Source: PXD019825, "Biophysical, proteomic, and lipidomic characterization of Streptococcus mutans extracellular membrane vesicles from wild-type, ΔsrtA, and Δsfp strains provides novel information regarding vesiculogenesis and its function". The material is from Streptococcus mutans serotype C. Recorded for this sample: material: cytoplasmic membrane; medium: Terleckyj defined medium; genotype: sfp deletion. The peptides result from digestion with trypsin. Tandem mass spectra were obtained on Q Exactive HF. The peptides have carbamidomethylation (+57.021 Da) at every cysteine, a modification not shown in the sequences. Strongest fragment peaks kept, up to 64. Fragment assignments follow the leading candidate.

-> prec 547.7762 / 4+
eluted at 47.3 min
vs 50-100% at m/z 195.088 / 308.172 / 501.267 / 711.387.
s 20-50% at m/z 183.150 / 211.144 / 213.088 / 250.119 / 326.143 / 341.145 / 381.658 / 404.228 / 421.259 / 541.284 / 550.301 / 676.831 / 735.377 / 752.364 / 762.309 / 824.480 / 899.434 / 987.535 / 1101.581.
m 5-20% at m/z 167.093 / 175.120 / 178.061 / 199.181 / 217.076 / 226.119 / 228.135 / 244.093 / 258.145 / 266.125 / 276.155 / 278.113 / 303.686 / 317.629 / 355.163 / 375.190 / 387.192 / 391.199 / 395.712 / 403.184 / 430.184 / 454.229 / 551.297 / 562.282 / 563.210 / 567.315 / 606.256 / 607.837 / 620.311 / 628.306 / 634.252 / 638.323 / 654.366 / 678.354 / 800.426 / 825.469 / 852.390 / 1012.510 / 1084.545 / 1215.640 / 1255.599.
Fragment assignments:
| m/z | ion |
|---|---|
| 276.155 | y2+ |
| 501.267 | y4+ |
| 638.323 | y5+ |
| 752.364 | y6+ |
| 899.434 | y7+ |
| 1012.510 | y8+ |
| 1255.599 | y10+ |
| 628.306 | y10++ |
| 676.831 | y11++ |
| 195.088 | b2+ |
| 308.172 | b3+ |
| 421.259 | b4+ |
| 550.301 | b5+ |
| 678.354 | b6+ |
| 735.377 | b7+ |
| 258.145 | y2-H2O+ |
| 387.192 | y3-NH3+ |
| 620.311 | y5-H2O+ |
| 562.282 | y9-NH3++ |
| 167.093 | a2+ |
| 213.088 | internal PD |
| 226.119 | internal PQ |
| 244.093 | internal DQ |
| 341.145 | internal PDQ |
| 355.163 | internal PQE |
| 454.229 | internal PDQL |
Sequence: GHILEQGTPDQLFNHPQEK
Confidence in the match: 99%
Modifications: none; Molecular formula: C96H146N28O31; Precursor mass error: +2.2 ppm; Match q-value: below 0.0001; Source protein: Amino acid ABC transporter ATP-binding protein (IGS65_005605, A0AAX1K045); Residues: 215-233; Residues whose order the peaks leave open: G1-H2, D10-Q11, P16-Q17, E18-K19